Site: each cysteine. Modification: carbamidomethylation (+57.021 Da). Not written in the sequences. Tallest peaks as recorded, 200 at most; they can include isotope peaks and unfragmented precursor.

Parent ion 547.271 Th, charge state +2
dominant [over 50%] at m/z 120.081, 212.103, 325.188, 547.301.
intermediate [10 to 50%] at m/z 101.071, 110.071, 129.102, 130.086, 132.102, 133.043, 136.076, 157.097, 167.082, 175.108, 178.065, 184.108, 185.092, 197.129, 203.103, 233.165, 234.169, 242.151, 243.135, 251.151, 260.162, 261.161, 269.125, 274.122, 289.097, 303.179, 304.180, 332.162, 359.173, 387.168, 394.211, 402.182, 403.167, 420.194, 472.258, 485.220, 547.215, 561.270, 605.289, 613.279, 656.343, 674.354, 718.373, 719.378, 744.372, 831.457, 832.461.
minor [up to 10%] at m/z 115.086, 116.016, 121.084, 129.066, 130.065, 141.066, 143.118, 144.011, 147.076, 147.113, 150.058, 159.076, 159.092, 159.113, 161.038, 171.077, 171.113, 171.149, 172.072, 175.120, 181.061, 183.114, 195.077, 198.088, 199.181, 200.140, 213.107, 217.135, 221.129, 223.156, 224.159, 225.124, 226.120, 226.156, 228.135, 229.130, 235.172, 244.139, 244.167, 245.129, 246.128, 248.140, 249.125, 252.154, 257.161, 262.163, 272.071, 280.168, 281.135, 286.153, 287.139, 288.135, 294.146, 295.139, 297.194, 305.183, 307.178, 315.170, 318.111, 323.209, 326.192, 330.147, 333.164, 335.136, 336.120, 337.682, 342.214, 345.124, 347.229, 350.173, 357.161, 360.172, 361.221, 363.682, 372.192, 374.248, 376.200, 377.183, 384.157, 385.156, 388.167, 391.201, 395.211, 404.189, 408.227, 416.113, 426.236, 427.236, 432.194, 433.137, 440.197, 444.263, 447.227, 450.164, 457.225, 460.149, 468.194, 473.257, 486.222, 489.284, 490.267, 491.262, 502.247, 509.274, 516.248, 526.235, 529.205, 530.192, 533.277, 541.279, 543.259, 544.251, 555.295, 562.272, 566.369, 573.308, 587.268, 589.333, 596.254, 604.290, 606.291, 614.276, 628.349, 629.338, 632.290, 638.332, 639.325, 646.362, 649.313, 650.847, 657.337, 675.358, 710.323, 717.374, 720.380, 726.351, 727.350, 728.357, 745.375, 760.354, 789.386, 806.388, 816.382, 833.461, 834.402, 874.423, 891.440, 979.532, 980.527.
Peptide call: TTFPNLCQL (99%)
Modifications: only the fixed ones; Formula: C48H76N12O15S; Calculated monoisotopic mass: 1092.5274 Da; Cleavages seen: 7 of 8; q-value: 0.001; Protein: Serotransferrin (LOC113916747, A0A6J2CBT6); Precursor neutral mass: 1092.527 Da
Fragment matches:
101.071,immonium Q
120.081,immonium F
121.084,immonium F 13C
132.102,y1
133.043,immonium C(cam)
175.108,a2
185.092,b2-H2O
203.103,b2
242.151,y2-H2O
243.135,y2-NH3
244.139,y2-NH3 13C
260.162,y2
325.188,int PNL
326.192,int PNL 13C
332.162,b3-H2O
333.164,b3-H2O 13C
350.173,b3
359.173,int FPN
388.167,int NLC
402.182,y3-H2O
403.167,y3-NH3
420.194,y3
447.227,b4
472.258,int FPNL
473.257,int FPNL 13C
485.220,int PNLC
486.222,int PNLC 13C
516.248,y4-NH3
533.277,y4
543.259,b5-H2O
561.270,b5
562.272,b5 13C
613.279,int PNLCQ
646.362,a6
656.343,b6-H2O
674.354,b6
675.358,b6 13C
727.350,y6-NH3
728.357,y6-NH3 13C
744.372,y6
745.375,y6 13C
816.382,b7-H2O
874.423,y7-NH3
891.440,y7

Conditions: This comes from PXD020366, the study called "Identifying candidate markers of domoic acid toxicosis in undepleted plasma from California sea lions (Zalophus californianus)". The biological source of the sample is Zalophus californianus. Recorded for this sample: material: plasma, undepleted. Proteolytic enzyme: trypsin. Mass spectrometer used: Orbitrap Fusion Lumos.